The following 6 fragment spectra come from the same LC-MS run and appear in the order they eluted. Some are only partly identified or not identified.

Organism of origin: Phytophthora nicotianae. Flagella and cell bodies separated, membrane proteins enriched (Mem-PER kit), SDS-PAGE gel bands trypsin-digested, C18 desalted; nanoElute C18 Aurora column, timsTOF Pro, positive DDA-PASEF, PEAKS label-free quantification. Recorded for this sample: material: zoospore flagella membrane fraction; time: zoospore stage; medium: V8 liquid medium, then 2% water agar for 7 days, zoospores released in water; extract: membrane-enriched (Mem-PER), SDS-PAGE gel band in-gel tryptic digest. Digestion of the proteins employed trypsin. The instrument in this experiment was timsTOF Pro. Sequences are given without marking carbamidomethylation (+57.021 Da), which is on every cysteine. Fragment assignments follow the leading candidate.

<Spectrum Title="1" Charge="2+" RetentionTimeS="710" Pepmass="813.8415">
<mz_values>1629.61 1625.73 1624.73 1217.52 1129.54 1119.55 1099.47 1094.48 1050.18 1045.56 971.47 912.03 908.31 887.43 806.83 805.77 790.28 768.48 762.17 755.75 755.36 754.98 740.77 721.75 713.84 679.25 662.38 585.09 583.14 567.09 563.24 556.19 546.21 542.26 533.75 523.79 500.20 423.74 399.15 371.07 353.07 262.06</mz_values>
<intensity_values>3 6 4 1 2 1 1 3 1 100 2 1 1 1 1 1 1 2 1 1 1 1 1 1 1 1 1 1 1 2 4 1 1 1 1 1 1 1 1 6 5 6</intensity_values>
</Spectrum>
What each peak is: no ion series assigned
Best hit: unknown

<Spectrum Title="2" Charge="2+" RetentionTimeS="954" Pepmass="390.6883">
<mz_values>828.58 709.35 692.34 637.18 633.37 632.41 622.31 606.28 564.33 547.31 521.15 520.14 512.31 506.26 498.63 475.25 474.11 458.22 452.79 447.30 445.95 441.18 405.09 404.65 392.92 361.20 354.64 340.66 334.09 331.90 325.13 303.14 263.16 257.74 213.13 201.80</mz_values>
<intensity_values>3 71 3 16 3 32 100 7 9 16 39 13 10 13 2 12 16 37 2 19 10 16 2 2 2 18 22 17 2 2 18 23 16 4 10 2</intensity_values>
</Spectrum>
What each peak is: no ion series assigned
Best hit: no reliable match

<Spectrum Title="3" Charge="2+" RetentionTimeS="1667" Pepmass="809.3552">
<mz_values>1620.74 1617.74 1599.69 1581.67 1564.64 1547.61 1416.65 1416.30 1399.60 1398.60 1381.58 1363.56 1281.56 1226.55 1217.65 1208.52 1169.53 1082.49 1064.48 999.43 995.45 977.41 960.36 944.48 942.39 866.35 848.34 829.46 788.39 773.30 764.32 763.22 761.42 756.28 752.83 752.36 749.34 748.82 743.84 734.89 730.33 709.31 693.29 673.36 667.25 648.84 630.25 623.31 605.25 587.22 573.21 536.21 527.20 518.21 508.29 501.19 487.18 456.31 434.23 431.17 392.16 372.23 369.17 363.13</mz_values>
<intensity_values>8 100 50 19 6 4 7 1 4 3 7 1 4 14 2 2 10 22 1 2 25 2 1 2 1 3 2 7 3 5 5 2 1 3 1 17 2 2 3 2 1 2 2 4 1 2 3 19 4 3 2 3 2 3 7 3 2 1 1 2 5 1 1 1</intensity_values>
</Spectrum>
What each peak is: no ion series assigned
Best hit: unidentified

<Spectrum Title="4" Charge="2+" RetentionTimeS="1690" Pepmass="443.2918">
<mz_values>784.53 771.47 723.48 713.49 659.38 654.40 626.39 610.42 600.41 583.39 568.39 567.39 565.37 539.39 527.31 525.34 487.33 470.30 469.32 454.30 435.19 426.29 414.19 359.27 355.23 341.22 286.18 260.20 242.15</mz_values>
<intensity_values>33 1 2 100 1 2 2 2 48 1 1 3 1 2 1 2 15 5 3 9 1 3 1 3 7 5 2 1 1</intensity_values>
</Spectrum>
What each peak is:
| m/z | ion |
|---|---|
| 242.15 | int. LQ |
| 260.20 | y2+ |
| 286.18 | b3+ |
| 355.23 | int. LLQ |
| 359.27 | y3+ |
| 454.30 | int. LLQV |
| 470.30 | y4-NH3+ |
| 487.33 | y4+ |
| 583.39 | y5-NH3+ |
| 600.41 | y5+ |
| 626.39 | b6+ |
| 713.49 | y6+ |
| 784.53 | y7+ |
Best hit: TALLQVLK (prob. 95%)
Calculated monoisotopic mass: 884.5695 Da

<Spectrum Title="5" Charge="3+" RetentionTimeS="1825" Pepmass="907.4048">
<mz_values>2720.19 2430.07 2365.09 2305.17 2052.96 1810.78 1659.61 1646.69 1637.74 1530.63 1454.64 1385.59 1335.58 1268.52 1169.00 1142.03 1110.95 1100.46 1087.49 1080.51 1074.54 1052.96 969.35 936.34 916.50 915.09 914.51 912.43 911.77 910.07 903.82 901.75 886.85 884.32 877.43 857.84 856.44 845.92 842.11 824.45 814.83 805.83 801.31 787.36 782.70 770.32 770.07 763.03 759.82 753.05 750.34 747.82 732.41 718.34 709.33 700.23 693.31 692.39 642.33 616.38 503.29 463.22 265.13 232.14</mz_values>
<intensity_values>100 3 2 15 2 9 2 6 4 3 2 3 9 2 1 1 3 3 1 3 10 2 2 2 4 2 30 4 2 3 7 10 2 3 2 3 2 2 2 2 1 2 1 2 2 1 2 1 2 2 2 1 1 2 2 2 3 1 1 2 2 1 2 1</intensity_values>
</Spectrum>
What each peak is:
| m/z | ion |
|---|---|
| 503.29 | y5+ |
| 616.38 | y6+ |
| 693.31 | b11++ |
| 700.23 | b5-H2O+ |
| 709.33 | y13-NH3++ |
| 814.83 | b13-H2O++ |
| 901.75 | precursor-NH3+++ |
| 914.51 | y9+ |
| 969.35 | b7+ |
| 1074.54 | y10+ |
| 1100.46 | b18-H2O++ |
| 1268.52 | b10-H2O+ |
| 1385.59 | b11+ |
| 1646.69 | b13+ |
Best hit: EYM[Oxidation]YDNHLGFVCTCPSNLGTGLR (prob. 90%)
Calculated monoisotopic mass: 2719.1829 Da

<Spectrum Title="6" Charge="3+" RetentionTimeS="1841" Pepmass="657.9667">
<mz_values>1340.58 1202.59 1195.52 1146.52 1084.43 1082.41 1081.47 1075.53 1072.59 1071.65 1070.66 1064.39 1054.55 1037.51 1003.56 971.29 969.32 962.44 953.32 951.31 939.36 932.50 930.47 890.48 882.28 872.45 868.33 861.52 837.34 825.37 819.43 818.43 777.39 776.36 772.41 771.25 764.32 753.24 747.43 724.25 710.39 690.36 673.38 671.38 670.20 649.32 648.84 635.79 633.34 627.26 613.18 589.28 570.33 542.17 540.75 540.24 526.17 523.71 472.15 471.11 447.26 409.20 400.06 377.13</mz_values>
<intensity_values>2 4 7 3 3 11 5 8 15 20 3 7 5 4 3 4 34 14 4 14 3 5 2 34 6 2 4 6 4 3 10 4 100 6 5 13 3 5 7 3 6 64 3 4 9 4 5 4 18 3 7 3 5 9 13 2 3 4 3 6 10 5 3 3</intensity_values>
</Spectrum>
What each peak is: no ion series assigned
Best hit: unknown